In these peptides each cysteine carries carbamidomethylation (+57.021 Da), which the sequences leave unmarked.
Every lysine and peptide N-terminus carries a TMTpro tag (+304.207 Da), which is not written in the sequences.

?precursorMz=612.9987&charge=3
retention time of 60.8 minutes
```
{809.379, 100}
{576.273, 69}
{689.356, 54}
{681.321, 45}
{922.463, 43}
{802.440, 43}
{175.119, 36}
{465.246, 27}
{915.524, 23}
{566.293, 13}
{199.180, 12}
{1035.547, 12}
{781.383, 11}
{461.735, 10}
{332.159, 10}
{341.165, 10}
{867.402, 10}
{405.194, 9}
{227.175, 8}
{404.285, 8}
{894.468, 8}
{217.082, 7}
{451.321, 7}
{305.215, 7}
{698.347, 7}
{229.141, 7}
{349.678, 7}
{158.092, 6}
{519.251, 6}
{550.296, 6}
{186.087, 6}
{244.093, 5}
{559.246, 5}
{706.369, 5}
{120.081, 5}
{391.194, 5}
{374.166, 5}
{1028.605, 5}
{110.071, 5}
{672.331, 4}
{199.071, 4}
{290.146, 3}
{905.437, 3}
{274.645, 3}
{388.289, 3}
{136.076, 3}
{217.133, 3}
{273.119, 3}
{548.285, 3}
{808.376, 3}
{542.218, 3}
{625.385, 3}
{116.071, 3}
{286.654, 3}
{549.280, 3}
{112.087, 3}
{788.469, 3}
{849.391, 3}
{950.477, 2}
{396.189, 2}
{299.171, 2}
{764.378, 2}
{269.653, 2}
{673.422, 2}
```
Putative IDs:
- CTDQLLLLGQTDR: 99%
Modifications: only the fixed ones
Calculated mass: 1835.9736 Da
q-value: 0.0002
Taxon: Homo sapiens
Precursor neutral mass: 1835.974 Da
Stretches of unproven order: none
Interpreted peaks:
112.087 → R-NH3 immonium
158.092 → y1-NH3
175.119 → y1
186.087 → internal GQ
199.071 → internal TD-H2O
199.180 → internal LL-CO
217.082 → internal TD
227.175 → internal LL
244.093 → internal DQ
273.119 → y2-NH3
290.146 → y2
299.171 → internal LGQ
305.215 → tag ion
374.166 → y3-NH3
391.194 → y3
465.246 → b1
519.251 → y4
548.285 → b2-H2O
559.246 → y5-NH3
566.293 → b2
576.273 → y5
672.331 → y6-NH3
681.321 → b3
689.356 → y6
781.383 → a4
802.440 → y7
809.379 → b4
894.468 → a5
905.437 → b5-NH3
915.524 → y8
922.463 → b5
1028.605 → y9
1035.547 → b6

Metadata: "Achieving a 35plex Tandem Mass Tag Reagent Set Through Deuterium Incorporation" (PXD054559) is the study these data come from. Biological source: Homo sapiens. Experimental condition: material: cells. The digesting enzyme was trypsin. The technique used to fragment the peptides was HCD.